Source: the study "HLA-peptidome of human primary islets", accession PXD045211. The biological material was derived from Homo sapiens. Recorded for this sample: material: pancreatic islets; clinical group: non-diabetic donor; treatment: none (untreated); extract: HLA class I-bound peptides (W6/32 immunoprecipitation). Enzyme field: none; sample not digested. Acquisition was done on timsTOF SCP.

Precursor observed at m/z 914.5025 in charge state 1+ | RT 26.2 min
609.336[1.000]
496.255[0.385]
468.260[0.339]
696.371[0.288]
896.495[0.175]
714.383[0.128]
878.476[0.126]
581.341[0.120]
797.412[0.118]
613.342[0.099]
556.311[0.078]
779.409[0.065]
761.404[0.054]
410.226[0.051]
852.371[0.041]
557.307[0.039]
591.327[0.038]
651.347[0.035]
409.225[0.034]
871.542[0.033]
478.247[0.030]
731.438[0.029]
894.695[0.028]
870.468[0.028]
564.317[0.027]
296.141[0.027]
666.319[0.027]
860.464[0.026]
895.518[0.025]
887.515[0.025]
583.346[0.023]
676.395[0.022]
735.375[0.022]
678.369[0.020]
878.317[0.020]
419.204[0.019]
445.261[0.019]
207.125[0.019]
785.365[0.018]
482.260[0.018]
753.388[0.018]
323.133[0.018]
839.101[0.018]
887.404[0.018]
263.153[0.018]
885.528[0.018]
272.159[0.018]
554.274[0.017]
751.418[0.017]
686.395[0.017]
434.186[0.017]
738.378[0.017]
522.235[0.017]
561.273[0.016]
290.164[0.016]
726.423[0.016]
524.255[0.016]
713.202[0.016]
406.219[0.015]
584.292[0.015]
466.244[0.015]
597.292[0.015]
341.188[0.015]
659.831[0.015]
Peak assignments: {"int. LTG": 272.159, "int. TGH": 296.141, "b4-H2O+": 341.188, "int. LTGH": 409.225, "a5+": 468.260, "b5-H2O+": 478.247, "b5+": 496.255, "y5+": 556.311, "y5+ isotope": 557.307, "a6+": 581.341, "b6-H2O+": 591.327, "b6+": 609.336, "y6+": 613.342, "b7-H2O+": 678.369, "b7+": 696.371, "y7+": 714.383, "b8-H2O+": 779.409, "b8+": 797.412, "precursor-H2O+": 896.495}
Candidate: SLTGHISTV
ID confidence: 99%
PTMs: none
Formula: C39H67N11O14
Theoretical neutral mass: 913.4869 Da
Precursor mass error: +9.1 ppm
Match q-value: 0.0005
Taxon: Homo sapiens
Observed mass: 913.495 Da